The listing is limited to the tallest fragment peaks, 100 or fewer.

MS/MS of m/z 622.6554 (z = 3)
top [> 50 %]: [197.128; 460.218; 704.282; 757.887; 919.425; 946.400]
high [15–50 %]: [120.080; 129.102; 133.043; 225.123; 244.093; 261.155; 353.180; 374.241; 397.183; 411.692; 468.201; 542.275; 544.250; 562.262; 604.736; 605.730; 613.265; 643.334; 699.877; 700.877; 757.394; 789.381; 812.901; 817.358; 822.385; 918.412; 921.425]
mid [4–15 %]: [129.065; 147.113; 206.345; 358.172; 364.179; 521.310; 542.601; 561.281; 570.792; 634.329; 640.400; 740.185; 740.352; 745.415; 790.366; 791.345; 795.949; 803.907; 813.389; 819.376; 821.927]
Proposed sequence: (-17.03)-QIQDIENDRIHFLNK, almost certain
Formula: C82H128N24O26; Theoretical neutral mass: 1864.9432 Da; Error: +0.6 ppm; Intensity explained: 30%; Bonds covered: 8 of 14; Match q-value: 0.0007; Source protein: Autophagic-related protein 16.1 (atg-16.1, Q19124); Position in protein: 148-162; Taxon: Caenorhabditis elegans; Order not shown by the fragments: Q1-I2, E6-H11
Assignments: 120.080 is imm F; 129.102 is y1-H2O; 147.113 is y1; 197.128 is a2; 225.123 is b2; 261.155 is y2; 353.180 is b3; 374.241 is y3; 468.201 is b4; 521.310 is y4; 634.329 is y10-H2O++; 643.334 is y10++; 699.877 is y11++; 757.394 is y12++; 812.901 is y13-NH3++

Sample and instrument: In terms of species, the sample is from Caenorhabditis elegans. Conditions of this sample: material: embryos; treatment: heat stress (26 °C); extract: GFP-Trap immunoprecipitation. The proteins underwent trypsin digestion. Recorded with HCD fragmentation (instrument: Orbitrap Exploris 480).